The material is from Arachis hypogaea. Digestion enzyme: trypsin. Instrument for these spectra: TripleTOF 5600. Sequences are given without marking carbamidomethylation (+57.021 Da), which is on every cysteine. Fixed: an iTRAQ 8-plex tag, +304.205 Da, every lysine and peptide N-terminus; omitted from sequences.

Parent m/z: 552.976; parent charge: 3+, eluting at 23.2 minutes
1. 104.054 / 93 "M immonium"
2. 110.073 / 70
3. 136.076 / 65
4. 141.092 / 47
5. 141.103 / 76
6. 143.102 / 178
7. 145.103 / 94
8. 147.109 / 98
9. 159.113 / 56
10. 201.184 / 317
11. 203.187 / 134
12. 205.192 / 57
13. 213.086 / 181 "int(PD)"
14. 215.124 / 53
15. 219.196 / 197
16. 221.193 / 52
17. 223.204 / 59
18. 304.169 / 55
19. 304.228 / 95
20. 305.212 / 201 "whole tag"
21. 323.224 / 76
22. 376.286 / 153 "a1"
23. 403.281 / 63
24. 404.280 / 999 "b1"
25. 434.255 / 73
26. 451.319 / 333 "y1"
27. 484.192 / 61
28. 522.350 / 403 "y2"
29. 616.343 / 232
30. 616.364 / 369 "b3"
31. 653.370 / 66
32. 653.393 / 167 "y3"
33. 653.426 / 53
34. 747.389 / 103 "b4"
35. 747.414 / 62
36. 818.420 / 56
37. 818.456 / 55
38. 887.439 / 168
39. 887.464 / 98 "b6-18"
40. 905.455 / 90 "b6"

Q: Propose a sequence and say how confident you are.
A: VPDMASVMAK (prob. 0.99)

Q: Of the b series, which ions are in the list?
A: b1, b3, b4 and b6.

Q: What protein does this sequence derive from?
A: NAC-A/B domain-containing protein (Ahy_B10g103956, A0A444X4F5), residues 155 to 164; it is shared, with other genes numbering 1.

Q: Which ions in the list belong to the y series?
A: y1, y2 and y3.